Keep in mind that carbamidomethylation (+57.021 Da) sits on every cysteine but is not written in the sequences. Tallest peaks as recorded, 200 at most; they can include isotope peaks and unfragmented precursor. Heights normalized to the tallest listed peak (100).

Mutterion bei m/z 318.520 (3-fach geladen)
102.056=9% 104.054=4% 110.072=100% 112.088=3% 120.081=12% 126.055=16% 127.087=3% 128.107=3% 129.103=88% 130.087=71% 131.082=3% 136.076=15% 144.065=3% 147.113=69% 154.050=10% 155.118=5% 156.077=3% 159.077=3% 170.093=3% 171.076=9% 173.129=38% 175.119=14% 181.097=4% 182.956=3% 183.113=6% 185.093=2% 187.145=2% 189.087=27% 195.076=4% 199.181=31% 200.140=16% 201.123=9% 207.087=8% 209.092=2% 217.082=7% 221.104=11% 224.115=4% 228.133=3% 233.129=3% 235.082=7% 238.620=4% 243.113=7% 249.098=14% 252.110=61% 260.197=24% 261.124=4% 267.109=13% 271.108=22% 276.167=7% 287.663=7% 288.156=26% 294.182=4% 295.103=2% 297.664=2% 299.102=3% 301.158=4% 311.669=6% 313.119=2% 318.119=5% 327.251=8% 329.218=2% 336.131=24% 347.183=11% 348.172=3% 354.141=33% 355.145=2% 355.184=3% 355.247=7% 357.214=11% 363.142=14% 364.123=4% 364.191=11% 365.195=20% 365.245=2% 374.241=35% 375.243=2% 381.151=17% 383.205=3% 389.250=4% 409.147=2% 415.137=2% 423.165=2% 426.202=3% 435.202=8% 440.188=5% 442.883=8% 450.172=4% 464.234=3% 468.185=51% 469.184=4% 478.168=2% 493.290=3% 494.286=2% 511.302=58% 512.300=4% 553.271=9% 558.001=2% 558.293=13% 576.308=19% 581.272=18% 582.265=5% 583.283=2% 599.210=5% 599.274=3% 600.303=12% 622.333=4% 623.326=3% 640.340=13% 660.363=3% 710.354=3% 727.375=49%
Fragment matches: 102.056 = imm(E) | 110.072 = imm(H) | 129.103 = y1-H2O | 130.087 = y1-NH3 | 147.113 = y1 | 199.181 = a2 | 260.197 = y2 | 311.669 = y5-H2O^2 | 336.131 = internal-SEH-H2O | 354.141 = internal-SEH | 355.145 = internal-SEH+i | 355.184 = y6-H2O^2 | 357.214 = y3-NH3 | 363.142 = internal-EHN-H2O | 364.191 = y6^2 | 365.195 = internal-HNL | 374.241 = y3 | 375.243 = y3+i | 381.151 = internal-EHN | 468.185 = internal-SEHN | 469.184 = internal-SEHN+i | 493.290 = y4-H2O | 511.302 = y4 | 622.333 = y5-H2O | 640.340 = y5 | 710.354 = y6-NH3 | 727.375 = y6
Possible sequences:
- ILSEHNLK [0.99]
Elemental formula: C42H72N12O13 | Calculated monoisotopic mass: 952.5342 Da | Explained intensity: 54% | Backbone bonds with an ion: 6 of 7 | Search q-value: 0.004 | Protein: UDP-N-acetylglucosamine 2-epimerase (Non-hydrolyzing) (FUT82_08550, A0A0B7GTV6) | Residues: 246-253 | Order not fixed by the main ion series: none

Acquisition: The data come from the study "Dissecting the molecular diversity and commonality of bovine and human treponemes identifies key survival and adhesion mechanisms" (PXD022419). Proteins were proteolysed with trypsin. The measurements were made on Q Exactive.